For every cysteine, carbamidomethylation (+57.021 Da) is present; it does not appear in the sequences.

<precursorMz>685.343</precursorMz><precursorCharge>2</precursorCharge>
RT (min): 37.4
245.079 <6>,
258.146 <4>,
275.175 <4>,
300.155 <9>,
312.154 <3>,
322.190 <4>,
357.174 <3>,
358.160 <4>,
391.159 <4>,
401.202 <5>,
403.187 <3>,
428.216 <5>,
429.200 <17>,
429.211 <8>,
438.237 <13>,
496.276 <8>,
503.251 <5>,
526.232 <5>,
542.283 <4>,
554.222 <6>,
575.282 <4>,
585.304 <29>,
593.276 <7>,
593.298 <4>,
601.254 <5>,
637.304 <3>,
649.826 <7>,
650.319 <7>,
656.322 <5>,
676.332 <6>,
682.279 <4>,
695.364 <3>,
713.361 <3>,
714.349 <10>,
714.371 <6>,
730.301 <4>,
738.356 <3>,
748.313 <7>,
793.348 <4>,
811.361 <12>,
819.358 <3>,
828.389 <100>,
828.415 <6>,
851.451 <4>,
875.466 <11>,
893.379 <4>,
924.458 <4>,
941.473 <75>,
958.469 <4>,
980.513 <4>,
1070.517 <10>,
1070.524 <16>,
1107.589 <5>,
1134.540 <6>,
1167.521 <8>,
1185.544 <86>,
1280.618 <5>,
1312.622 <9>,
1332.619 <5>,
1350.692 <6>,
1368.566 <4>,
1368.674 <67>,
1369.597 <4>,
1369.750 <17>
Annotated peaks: 275.175 [y2] | 438.237 [y3] | 585.304 [y4] | 714.349 [y5] | 828.389 [y6] | 941.473 [y7] | 1070.517 [y8] | 1185.544 [y9] | 593.276 [y9²⁺] | 300.155 [b3] | 429.200 [b4] | 542.283 [b5] | 656.322 [b6] | 258.146 [y2-NH3] | 811.361 [y6-NH3] | 1167.521 [y9-H2O] | 1280.618 [y10-H2O] | 401.202 [a4] | 676.332 [precursor-H2O²⁺] | 245.079 [internal-N[Deamidated]E] | 358.160 [internal-LN[Deamidated]E] | 391.159 [internal-NQ[Deamidated]F] | 554.222 [internal-NQ[Deamidated]FY]
Putative IDs: {"ALN[Deamidated]EINQ[Deamidated]FYQK": 0.95}
Formula: C62H92N14O21
Intensity explained: 60%
Backbone bonds with an ion: 8 of 10
Protein: Alpha-S2-casein (CSN1S2, P02663)
Organism: Bos taurus
Observed mass: 1368.671 Da
Residues the ladder does not order: A1-L2, Q10-K11

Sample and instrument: Sample from Chryseobacterium nematophagum. Experimental condition: material: culture supernatant (secreted proteins); time: overnight culture; extract: TCA precipitation. Digestion protease: trypsin. Spectrometer: timsTOF HT.